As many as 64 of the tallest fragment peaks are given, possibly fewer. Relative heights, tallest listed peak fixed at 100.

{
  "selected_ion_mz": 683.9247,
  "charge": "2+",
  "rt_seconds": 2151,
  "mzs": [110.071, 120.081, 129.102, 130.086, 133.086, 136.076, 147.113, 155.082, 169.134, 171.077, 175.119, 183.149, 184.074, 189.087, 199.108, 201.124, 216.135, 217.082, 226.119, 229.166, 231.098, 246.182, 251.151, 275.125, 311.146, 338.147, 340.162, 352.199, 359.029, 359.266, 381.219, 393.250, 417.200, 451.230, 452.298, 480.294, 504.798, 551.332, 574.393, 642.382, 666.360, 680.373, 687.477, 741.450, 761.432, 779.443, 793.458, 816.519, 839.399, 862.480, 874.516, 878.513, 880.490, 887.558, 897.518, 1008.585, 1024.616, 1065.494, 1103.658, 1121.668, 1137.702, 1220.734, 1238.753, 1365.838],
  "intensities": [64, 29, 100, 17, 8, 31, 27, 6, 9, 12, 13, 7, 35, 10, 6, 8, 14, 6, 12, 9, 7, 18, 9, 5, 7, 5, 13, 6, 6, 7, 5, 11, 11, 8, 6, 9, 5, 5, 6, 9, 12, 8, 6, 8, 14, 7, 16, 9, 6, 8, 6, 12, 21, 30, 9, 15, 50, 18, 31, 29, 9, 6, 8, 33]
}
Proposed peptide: KTIHAELSKLVK
Match probability: 99%
Theoretical neutral mass: 1365.8344 Da
Precursor mass error: +0.3 ppm
Matched intensity: 59%
Order taken from the database: none
Explained peaks: 147.11 -> y1; 246.18 -> y2; 359.27 -> y3; 574.39 -> y5; 687.48 -> y6; 816.52 -> y7; 887.56 -> y8; 1024.62 -> y9; 1137.70 -> y10; 1238.75 -> y11; 480.29 -> b4; 551.33 -> b5; 680.37 -> b6; 793.46 -> b7; 880.49 -> b8; 1008.59 -> b9; 504.80 -> b9(2+); 1121.67 -> b10; 1220.73 -> b11; 129.10 -> y1-H2O; 130.09 -> y1-NH3; 862.48 -> b8-H2O; 1103.66 -> b10-H2O; 452.30 -> a4; 201.12 -> LS internal; 216.14 -> SK internal; 251.15 -> IH internal; 338.15 -> HAE internal; 352.20 -> TIH internal; 451.23 -> IHAE internal; 110.07 -> immonium H

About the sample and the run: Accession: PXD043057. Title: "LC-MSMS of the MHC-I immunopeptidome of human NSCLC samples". Material from Homo sapiens was analysed. Sample details: material: lung tumor tissue; clinical group: non-small cell lung carcinoma; extract: MHC class I immunoprecipitation (W6/32), eluted peptides. The spectra come from peptides that were not subjected to protease digestion. Data acquired on orbitrap.